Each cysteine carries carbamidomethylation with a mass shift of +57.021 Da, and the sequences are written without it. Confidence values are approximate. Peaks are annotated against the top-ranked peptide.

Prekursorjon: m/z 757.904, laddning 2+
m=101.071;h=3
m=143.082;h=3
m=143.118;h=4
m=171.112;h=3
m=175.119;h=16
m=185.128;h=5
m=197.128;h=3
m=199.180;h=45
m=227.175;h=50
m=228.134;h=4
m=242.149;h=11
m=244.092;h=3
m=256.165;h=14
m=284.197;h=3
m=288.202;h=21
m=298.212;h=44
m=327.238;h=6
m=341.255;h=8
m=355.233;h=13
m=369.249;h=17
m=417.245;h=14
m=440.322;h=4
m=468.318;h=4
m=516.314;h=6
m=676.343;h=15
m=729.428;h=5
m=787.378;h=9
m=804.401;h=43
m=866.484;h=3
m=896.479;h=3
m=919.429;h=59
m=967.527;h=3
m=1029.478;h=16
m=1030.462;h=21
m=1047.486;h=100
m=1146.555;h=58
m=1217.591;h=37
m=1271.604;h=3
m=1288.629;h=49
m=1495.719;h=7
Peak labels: y1 +R = 175.119, y2 +I = 288.202, y3 +E = 417.245, y4 +V = 516.314, y5 +C = 676.343, y6 +Q = 804.401, y7 +D = 919.429, y8 +Q = 1047.486, y9 +V = 1146.555, y10 +A = 1217.591, y11 +A = 1288.629, b2 +LL = 227.175, b3 +A = 298.212, b4 +A = 369.249, b5 +V = 468.318, y6-NH3 = 787.378, y8-H2O = 1029.478, y8-NH3 = 1030.462, y11-NH3 = 1271.604, a2 = 199.180, a4 = 341.255, a5 = 440.322, int(AA) = 143.082, int(AV-CO) = 143.118, int(AV) = 171.112, int(LA) = 185.128, int(VQ) = 228.134, int(AAV) = 242.149, int(QD) = 244.092, int(LAA) = 256.165, int(LAAV) = 355.233, immonium Q = 101.071
Peptide: LLAAVQDQCVEIR
Reliability: 99%
Calculated mass: 1513.7923 Da | Share of listed intensity explained: 95% | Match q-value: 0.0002 | Neutral mass: 1513.793 Da | Residues the ladder does not order: none

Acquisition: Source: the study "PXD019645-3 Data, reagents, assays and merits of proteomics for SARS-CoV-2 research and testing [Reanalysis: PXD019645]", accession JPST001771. Digestion enzyme: trypsin. Data were collected on Orbitrap Fusion Lumos.